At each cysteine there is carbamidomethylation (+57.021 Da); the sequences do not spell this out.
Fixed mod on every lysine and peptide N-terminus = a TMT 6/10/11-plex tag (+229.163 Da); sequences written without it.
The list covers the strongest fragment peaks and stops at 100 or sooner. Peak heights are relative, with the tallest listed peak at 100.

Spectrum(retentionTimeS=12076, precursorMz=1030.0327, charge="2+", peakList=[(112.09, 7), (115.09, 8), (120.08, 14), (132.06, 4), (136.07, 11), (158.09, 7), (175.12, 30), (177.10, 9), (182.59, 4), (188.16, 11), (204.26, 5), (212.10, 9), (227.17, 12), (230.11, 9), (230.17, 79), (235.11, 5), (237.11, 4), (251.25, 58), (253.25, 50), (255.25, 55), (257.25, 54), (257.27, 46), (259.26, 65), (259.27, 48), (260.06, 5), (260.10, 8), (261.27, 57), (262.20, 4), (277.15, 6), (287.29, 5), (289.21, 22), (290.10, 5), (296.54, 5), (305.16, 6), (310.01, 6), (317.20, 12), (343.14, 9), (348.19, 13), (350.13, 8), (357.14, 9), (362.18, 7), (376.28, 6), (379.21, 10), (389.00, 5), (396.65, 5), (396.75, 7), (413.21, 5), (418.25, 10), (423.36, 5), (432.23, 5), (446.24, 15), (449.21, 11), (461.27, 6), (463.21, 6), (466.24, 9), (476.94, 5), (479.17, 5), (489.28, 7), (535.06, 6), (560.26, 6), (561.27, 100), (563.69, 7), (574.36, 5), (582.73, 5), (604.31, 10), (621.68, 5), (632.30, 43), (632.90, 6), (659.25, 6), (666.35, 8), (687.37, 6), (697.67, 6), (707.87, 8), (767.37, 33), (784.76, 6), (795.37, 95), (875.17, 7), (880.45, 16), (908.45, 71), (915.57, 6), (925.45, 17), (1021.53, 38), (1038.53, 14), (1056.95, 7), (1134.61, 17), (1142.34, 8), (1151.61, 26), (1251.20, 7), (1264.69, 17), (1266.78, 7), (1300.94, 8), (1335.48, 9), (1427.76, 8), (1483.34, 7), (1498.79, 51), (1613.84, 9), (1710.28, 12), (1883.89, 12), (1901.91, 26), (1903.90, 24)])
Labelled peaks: 175.12 (y(1)); 379.21 (y(3)); 466.24 (y(4)); 666.35 (y(6)); 925.45 (y(8)); 1038.53 (y(9)); 1151.61 (y(10)); 1264.69 (y(11)); 1427.76 (y(12)); 1498.79 (y(13)); 1613.84 (y(14)); 317.20 (b(1)); 446.24 (b(2)); 561.27 (b(3)); 632.30 (b(4)); 795.37 (b(5)); 908.45 (b(6)); 1021.53 (b(7)); 1134.61 (b(8)); 158.09 (y(1)-NH3); 305.16 (y(2)-NH3); 362.18 (y(3)-NH3); 449.21 (y(4)-NH3); 289.21 (a(1)); 418.25 (a(2)); 604.31 (a(4)); 767.37 (a(5)); 880.45 (a(6)); 348.19 (int. AYL); 350.13 (int. DAY); 461.27 (int. AYLL); 463.21 (int. DAYL); 112.09 (Imm-R-NH3); 120.08 (Imm-F); 136.07 (Imm-Y); 230.17 (cleaved tag)
Putative peptide: SEDAYLLLMQTVSGFR, very high
Modifications: only the fixed ones
Monoisotopic mass: 2058.0659 Da
Precursor mass error: -7.3 ppm
Cleavages seen: 12 of 15
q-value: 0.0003
Protein: MRH domain-containing protein (MGAL_10B020092, A0A8B6GV17)
Protein positions: 242-257
Taxon: Mytilus galloprovincialis
Measured neutral mass: 2058.051 Da

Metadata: Organism: Mytilus galloprovincialis. Sample details: material: oocytes; multiplexed conditions: seawater control, DMSO 1.5 M, ethylene glycol 1.5 M, each cryoprotectant with flash freezing or monitored slow freezing; fraction: 7. Digest: trypsin. For these measurements the instrument was LTQ Orbitrap Elite.